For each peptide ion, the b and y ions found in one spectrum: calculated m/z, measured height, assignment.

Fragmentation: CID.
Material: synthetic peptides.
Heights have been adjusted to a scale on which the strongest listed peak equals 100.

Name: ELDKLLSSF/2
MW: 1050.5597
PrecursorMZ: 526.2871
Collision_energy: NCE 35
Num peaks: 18
166.086 31 y(1)+
243.134 4 b(2)+
253.118 18 y(2)+
340.150 75 y(3)+
358.161 4 b(3)+
400.232 4 b(7)++
443.748 37 b(8)++
453.234 27 y(4)+
461.766 4 y(8)++
486.256 4 b(4)+
566.318 10 y(5)+
599.340 4 b(5)+
694.413 100 y(6)+
712.424 14 b(6)+
799.456 4 b(7)+
809.440 14 y(7)+
886.488 18 b(8)+
922.524 2 y(8)+

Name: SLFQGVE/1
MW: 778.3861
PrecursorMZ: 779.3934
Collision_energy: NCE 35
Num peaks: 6
348.192 3 b(3)+
432.209 17 y(4)+
476.250 9 b(4)+
533.272 10 b(5)+
579.277 27 y(5)+
632.340 100 b(6)+

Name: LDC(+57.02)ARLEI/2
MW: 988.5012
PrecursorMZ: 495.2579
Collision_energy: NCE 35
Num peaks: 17
229.118 13 b(2)+
261.145 7 y(2)+
308.647 2 b(5)++
365.189 9 b(6)++
374.229 13 y(3)+
381.202 33 y(6)++
389.149 17 b(3)+
429.711 100 b(7)++
438.716 54 y(7)++
460.186 11 b(4)+
530.330 11 y(4)+
601.367 26 y(5)+
616.287 17 b(5)+
729.371 20 b(6)+
761.397 33 y(6)+
858.414 48 b(7)+
876.424 9 y(7)+

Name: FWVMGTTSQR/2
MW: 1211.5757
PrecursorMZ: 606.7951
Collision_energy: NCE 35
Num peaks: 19
175.119 4 y(1)+
303.178 3 y(2)+
334.155 73 b(2)+
390.210 12 y(3)+
433.223 45 b(3)+
440.221 4 y(8)++
491.257 13 y(4)+
533.261 6 y(9)++
564.264 20 b(4)+
592.305 14 y(5)+
621.285 5 b(5)+
649.326 66 y(6)+
722.333 7 b(6)+
780.367 82 y(7)+
823.381 4 b(7)+
879.435 100 y(8)+
910.413 2 b(8)+
1038.471 2 b(9)+
1065.515 3 y(9)+

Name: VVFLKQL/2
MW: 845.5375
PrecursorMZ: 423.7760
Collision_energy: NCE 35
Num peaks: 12
132.102 1 y(1)+
199.144 33 b(2)+
324.708 7 y(5)++
346.213 8 b(3)+
358.229 2 b(6)++
388.255 6 y(3)+
459.297 3 b(4)+
501.340 9 y(4)+
587.392 1 b(5)+
648.408 100 y(5)+
715.450 6 b(6)+
747.476 2 y(6)+